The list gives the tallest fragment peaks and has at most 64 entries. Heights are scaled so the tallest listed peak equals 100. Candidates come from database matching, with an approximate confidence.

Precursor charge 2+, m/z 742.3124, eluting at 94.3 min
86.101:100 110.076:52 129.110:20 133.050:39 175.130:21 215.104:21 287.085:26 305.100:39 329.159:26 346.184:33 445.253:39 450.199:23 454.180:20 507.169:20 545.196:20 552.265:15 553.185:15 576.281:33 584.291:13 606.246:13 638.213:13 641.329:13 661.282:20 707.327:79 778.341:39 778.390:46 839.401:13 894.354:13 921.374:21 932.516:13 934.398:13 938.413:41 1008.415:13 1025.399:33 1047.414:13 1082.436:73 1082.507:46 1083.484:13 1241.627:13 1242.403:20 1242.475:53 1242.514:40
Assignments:
346.184,y3
445.253,y4
576.281,y5
707.327,y6
938.413,y8
1082.436,y10
1242.475,y11
329.159,y3-NH3
921.374,y8-NH3
1008.415,y9-NH3
Likeliest peptide: AGIC[+57.0215]GSC[+57.0215]AMMVNGR
Assignment confidence: secure, 99%
Modified residues: carbamidomethylation on C4 and carbamidomethylation on C7
Chemical formula: C56H98N20O19S4
Theoretical neutral mass: 1482.6200 Da
Bond coverage: 7 of 13
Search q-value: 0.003
Protein match: Fumarate reductase iron-sulfur subunit (frdB, O06914)
Protein positions: 62-75
Organism: Helicobacter pylori
Measured neutral mass: 1482.610 Da

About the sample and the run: Experimental condition: organism: Helicobacter pylori. The peptides come from proteins digested with trypsin.